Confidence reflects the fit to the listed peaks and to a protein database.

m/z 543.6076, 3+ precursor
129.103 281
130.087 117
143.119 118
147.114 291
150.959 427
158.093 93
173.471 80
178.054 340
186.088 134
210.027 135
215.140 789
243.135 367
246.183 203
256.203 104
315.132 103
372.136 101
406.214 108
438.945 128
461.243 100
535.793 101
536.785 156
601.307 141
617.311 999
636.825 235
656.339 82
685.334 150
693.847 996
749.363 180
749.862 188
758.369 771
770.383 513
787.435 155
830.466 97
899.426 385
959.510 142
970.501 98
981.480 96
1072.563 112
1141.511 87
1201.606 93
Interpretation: IENAEALRDPNC(cam)VK (very high, 99%)
Modified residues: carbamidomethylation on C12 | Formula: C67H113N21O24S | Precursor mass error: +1.3 ppm | Intensity explained: 67% | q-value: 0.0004 | Organism: Kuenenia stuttgartiensis | Observed mass: 1627.801 Da
Peak annotations: 129.103 is y1-18, 130.087 is y1-17, 147.114 is y1, 158.093 is internal-NA-28, 186.088 is internal-NA, 215.140 is a2, 243.135 is b2, 246.183 is y2, 315.132 is internal-ENA, 372.136 is internal-PNC(cam), 406.214 is y3, 536.785 is y9^2, 601.307 is y10^2, 617.311 is y5, 636.825 is y11^2, 685.334 is y12-17^2, 693.847 is y12^2, 749.363 is y13-18^2, 749.862 is y13-17^2, 758.369 is y13^2, 1072.563 is y9, 1201.606 is y10

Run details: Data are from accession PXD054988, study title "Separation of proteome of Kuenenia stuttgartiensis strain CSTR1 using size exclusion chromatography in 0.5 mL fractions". Species sampled: Candidatus Kuenenia stuttgartensis. Experimental condition: run type: fraction series; strain: CSTR1; material: cell extract; extract: size exclusion fraction F18 (0.5 mL); fraction: F18. The peptides result from digestion with trypsin. Instrument: Orbitrap Fusion (fragmentation by HCD).